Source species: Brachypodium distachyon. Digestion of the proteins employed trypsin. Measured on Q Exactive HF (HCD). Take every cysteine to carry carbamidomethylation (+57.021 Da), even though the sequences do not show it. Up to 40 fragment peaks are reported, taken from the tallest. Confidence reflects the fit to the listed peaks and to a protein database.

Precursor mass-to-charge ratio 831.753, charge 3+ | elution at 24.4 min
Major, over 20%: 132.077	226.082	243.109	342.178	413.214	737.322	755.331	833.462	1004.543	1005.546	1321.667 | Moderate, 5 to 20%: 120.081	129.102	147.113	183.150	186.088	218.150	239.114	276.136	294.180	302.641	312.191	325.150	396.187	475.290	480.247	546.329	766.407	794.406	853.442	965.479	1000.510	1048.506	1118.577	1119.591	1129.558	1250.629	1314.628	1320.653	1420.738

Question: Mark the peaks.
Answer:
- 120.081: immonium F
- 129.102: y1-H2O
- 147.113: y1
- 239.114: b2
- 294.180: internal TPL-H2O
- 312.191: internal TPL
- 475.290: y4
- 546.329: y5
- 737.322: b7-H2O
- 755.331: b7
- 766.407: y7
- 853.442: y8
- 965.479: b9
- 1000.510: y9
- 1048.506: b10-H2O
- 1129.558: y10
- 1314.628: y12

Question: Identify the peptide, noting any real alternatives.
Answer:
1. THTQDATPLTLGQEFSGYATQVK: 0.99

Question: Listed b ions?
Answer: b2, b7 and b9.

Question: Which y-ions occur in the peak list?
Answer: y1, y4, y5, y7, y8, y9, y10 and y12.